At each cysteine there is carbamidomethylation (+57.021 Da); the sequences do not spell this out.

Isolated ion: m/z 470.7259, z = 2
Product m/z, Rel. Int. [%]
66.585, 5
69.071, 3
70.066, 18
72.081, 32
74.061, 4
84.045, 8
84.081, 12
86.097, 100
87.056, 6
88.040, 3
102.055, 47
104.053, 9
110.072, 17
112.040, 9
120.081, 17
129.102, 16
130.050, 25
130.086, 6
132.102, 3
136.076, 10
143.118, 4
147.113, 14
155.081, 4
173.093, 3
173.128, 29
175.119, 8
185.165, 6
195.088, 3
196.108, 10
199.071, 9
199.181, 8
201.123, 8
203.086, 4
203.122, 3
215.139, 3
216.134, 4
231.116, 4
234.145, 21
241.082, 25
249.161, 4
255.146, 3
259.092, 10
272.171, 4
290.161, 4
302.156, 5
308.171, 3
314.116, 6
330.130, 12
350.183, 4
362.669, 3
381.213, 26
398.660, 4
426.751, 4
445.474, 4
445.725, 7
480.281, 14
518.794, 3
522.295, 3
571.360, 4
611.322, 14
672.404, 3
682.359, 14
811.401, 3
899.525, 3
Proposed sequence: (+42.01)-SEAMVFSK
How sure: 0.99
Chemical formula: C41H65N9O14S
Calculated mass: 939.4372 Da
Mass error: +0.1 ppm
Explained intensity: 50%
Cleavages seen: 7 of 7
Precursor neutral mass: 939.437 Da
Order not shown by the fragments: none
Marked peaks: 72.081: imm(V) | 84.045: imm(E-H2O) | 84.081: imm(K-NH3) | 102.055: a1 | 104.053: imm(M) | 120.081: imm(F) | 129.102: y1-H2O | 130.050: b1 | 130.086: y1-NH3 | 147.113: y1 | 203.086: internal-AM | 203.122: internal-MV-CO | 216.134: y2-H2O | 231.116: internal-MV | 234.145: y2 | 241.082: b2-H2O | 259.092: b2 | 302.156: internal-AMV | 330.130: b3 | 381.213: y3 | 480.281: y4 | 611.322: y5 | 682.359: y6 | 811.401: y7

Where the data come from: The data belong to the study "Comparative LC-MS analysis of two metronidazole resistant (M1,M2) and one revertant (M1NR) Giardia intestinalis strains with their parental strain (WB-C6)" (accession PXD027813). The analysed material came from Giardia lamblia ATCC 50803. Experimental condition: material: trophozoite cells; medium: TYI-S-33; strain: WB-C6; genotype: parental, metronidazole sensitive. Digestion enzyme: trypsin. For these measurements the instrument was Q Exactive Plus and fragmentation was done by HCD.